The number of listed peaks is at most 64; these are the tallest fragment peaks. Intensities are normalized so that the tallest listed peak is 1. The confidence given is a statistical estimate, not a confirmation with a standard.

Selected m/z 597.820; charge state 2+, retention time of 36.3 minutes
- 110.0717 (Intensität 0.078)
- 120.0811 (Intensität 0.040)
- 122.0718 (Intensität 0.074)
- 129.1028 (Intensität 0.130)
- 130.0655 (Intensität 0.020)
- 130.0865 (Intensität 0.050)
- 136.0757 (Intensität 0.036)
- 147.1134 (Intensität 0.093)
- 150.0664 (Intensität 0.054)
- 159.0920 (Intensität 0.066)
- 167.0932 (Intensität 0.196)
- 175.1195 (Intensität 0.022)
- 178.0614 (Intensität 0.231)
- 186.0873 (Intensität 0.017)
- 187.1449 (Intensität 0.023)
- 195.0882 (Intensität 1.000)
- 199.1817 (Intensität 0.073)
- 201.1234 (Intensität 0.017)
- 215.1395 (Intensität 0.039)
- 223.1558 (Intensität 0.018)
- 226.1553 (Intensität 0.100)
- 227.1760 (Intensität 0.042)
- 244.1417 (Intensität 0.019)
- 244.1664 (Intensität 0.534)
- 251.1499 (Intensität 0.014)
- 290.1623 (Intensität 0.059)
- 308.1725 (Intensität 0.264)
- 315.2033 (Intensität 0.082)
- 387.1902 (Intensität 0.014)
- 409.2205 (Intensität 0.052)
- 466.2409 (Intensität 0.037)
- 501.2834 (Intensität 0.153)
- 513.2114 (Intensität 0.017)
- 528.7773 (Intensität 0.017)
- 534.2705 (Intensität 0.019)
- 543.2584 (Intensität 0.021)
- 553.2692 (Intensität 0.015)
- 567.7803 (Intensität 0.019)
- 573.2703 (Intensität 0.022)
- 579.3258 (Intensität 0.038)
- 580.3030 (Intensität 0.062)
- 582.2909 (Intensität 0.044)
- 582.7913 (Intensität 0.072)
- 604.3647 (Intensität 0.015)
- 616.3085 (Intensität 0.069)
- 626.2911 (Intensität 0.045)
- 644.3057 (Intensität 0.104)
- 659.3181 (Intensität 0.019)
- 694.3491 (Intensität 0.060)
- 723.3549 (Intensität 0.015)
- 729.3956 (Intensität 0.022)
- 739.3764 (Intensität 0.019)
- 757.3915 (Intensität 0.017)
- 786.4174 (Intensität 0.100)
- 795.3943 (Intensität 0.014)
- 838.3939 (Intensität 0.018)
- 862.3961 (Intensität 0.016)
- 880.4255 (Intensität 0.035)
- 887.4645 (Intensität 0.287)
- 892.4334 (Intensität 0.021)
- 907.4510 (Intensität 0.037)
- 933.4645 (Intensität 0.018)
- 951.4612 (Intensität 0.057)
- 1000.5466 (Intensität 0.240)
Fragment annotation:
  147.11 y1 +K
  244.17 y2 +P
  315.20 y3 +A
  501.28 y4 +W
  616.31 y5 +D
  729.40 y6 +I
  786.42 y7 +G
  887.46 y8 +T
  1000.55 y9 +I
  195.09 b2 +GH
  308.17 b3 +I
  409.22 b4 +T
  466.24 b5 +G
  579.33 b6 +I
  694.35 b7 +D
  880.43 b8 +W
  951.46 b9 +A
  129.10 y1-H2O
  130.09 y1-NH3
  226.16 y2-H2O
  933.46 b9-H2O
  167.09 a2
  187.14 internal-IT-CO
  215.14 internal-IT
  223.16 internal-HI-CO
  251.15 internal-HI
  387.19 internal-TGID
  110.07 H immonium
  159.09 W immonium
Proposed sequence: GHITGIDWAPK (prob. 99%)
Modified residues: none
Molecular formula: C55H83N15O15
Calculated monoisotopic mass: 1193.6193 Da
Share of listed intensity explained: 74%
Cleavages seen: 9 of 10
Source protein: Actin-related protein 2/3 complex subunit 1A (ARPC1A, Q92747)
Residues: 53-63
Neutral mass: 1193.625 Da

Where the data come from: In terms of species, the sample is from Homo sapiens. MS/MS fragmentation: HCD.